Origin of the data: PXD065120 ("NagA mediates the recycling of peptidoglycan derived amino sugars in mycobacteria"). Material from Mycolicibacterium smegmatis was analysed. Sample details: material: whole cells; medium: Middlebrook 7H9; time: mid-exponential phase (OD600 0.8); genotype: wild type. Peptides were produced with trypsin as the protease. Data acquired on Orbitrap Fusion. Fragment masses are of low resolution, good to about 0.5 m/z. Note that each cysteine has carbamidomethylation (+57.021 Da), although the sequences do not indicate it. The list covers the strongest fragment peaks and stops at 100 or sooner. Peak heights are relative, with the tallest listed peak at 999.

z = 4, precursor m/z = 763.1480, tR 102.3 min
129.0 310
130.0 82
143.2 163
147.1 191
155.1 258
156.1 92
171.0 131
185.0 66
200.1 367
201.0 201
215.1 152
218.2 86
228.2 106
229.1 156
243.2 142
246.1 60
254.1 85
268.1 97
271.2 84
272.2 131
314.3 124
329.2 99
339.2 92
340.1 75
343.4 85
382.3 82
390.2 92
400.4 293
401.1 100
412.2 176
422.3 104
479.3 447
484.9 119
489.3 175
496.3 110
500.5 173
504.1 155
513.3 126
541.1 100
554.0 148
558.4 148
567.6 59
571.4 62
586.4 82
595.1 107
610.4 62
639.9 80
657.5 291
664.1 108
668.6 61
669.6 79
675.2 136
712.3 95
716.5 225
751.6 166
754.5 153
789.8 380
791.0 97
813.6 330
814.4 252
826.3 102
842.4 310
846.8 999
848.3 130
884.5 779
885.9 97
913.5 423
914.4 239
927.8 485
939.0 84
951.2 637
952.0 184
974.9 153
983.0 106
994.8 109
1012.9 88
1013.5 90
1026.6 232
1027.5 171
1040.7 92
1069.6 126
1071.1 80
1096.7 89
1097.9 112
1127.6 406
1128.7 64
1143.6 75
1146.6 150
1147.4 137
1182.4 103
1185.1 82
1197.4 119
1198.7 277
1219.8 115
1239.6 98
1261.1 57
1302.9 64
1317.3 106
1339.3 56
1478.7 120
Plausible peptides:
#1 AGAAELVADLDRLGHEVLFDDRQASPGVK, confident, 99%
Chemical formula: C132H213N39O44
Precursor error: +0.0 ppm
Intensity explained: 40%
Bonds covered: 16 of 28
Protein: Proline--tRNA ligase (proS, A0QVM0)
Species: Mycolicibacterium smegmatis
Precursor neutral mass: 3048.563 Da
Order taken from the database: A1-G2, E5-L6, L10-D11, R12-E16, V17-L18, F19-D20, R22-Q23, A24-S25, P26-G27
Annotation: 846.8 [y(23)^3]; 884.5 [y(24)^3 or b(25)^3]; 951.2 [y(26)^3]; 479.3 [y(9)^2]; 789.8 [y(21)^3]; 200.1 [b(3)]; 813.6 [y(22)^3]; 129.0 [b(2)]; 842.4 [y(8)]; 400.4 [y(4)]; 1026.6 [b(11)]; 716.5 [y(13)^2]; 147.1 [y(1)]; 1027.5 [b(11) 13C]; 751.6 [y(20)^3]; 558.4 [y(6)]; 513.3 [b(6)]; 1219.8 [y(22)^2 or y(11)]; 228.2 [y(2)-18]; 1012.9 [y(18)^2]; 271.2 [b(4)]; 382.3 [y(4)-18 or b(5)-18]; 610.4 [y(11)^2]; 246.1 [y(2)]